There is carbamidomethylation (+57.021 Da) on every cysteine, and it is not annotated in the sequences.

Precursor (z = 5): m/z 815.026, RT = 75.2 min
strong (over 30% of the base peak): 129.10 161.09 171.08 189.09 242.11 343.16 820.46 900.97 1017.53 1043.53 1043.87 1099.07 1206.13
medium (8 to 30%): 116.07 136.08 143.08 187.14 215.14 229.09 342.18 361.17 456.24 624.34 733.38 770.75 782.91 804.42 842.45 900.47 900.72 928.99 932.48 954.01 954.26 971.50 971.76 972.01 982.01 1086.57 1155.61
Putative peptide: STATINNIKPGADYTITLYAVTGRGDSPASSKPVSINYK
Conf.: 0.90
Theoretical neutral mass: 4070.0960 Da; Backbone bonds with an ion: 11 of 38; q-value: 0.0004; Source protein: Fibronectin (Fn1, P11276); Protein positions: 1591-1629; Precursor neutral mass: 4070.094 Da; Residues whose order the peaks leave open: S1-T2, A3-T4, I5-K9, P10-I16, T22-K32, P33-V34, S35-K39
Explained peaks: 129.10 y1-H2O; 136.08 imm. Y; 161.09 a2; 171.08 b2-H2O; 187.14 internal TI-CO; 189.09 b2; 215.14 internal TI; 229.09 internal NN; 242.11 b3-H2O; 342.18 internal INN; 343.16 b4-H2O; 361.17 b4; 456.24 b5-H2O; 624.34 y5; 770.75 y22^3; 804.42 y23^3; 820.46 y7; 928.99 b18-H2O^2; 932.48 y18^2; 982.01 y19^2; 1017.53 y20^2; 1043.53 y30^3; 1043.87 y30^3 13C; 1099.07 y21^2; 1155.61 y22^2; 1206.13 y23^2

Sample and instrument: The sample was prepared from Mus musculus. The sample: material: extracellular matrix deposited by neonatal dermal fibroblasts; genotype: Spag17 heterozygous; extract: decellularized matrix, urea solubilized, deglycosylated, Lys-C/trypsin digest. enzyme=trypsin. Instrument of acquisition: LTQ Orbitrap Velos.